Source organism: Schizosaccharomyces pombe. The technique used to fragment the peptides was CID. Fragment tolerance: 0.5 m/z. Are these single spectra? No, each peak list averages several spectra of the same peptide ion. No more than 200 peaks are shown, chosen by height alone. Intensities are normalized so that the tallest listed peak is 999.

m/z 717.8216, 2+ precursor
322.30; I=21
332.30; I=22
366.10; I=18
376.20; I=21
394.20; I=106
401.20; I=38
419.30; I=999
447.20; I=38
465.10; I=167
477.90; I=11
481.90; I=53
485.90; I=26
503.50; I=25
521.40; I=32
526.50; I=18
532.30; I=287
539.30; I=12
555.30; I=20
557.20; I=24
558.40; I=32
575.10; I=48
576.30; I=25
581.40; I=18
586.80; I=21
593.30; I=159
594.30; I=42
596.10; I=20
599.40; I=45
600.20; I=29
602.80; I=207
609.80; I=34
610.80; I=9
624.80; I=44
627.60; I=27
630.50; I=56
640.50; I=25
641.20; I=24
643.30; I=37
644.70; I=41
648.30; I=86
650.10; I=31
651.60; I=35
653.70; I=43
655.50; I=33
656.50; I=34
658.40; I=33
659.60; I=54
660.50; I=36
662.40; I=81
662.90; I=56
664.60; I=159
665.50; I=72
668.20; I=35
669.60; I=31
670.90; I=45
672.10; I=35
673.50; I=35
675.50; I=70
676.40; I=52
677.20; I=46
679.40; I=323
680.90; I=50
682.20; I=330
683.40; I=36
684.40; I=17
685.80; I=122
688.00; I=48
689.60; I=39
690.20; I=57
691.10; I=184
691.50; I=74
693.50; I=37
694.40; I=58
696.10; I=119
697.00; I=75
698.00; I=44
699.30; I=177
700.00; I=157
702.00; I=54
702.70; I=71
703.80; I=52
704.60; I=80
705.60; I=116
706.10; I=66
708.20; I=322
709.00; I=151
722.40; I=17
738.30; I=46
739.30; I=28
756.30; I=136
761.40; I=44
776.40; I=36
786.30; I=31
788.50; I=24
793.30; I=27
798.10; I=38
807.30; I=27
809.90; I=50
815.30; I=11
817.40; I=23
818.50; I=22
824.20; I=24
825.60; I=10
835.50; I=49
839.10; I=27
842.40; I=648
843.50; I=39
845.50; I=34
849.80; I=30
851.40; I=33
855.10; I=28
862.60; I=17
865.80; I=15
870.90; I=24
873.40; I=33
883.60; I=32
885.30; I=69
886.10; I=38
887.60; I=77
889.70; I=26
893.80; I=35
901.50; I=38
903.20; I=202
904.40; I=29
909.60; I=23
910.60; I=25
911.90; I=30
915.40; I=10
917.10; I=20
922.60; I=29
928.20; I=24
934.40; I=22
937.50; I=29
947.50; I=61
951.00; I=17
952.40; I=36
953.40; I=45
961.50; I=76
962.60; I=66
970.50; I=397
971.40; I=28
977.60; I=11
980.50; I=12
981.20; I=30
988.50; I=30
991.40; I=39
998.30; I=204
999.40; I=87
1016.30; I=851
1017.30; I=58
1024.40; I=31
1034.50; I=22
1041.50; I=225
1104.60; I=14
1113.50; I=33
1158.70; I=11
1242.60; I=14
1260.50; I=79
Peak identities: y2 at 322.30, b3-H2O at 376.20, b3 at 394.20, y3 at 419.30, b4-H2O at 447.20, b4 at 465.10, y4 at 532.30, b5 at 593.30, b5 isotope at 594.30, y9++ at 602.80, y5-NH3 at 662.40, y5 at 679.40, b6-H2O at 738.30, b6 at 756.30, y6 at 842.40, y6 isotope at 843.50, b7-H2O at 885.30, b7 at 903.20, y7 at 970.50, y7 isotope at 971.40, b8-H2O at 998.30, b8 at 1016.30, b8 isotope at 1017.30, y8 at 1041.50, b9 at 1113.50, b10 at 1260.50
Candidate: DDYAQYM(ox)IPFR - 99%
Mods: oxidation on M7
Elemental formula: C65H91N15O20S
Calculated monoisotopic mass: 1433.6286 Da
From protein: C-22 sterol desaturase ERG5 (erg5, O13820)
Species: Schizosaccharomyces pombe
Order taken from the database: none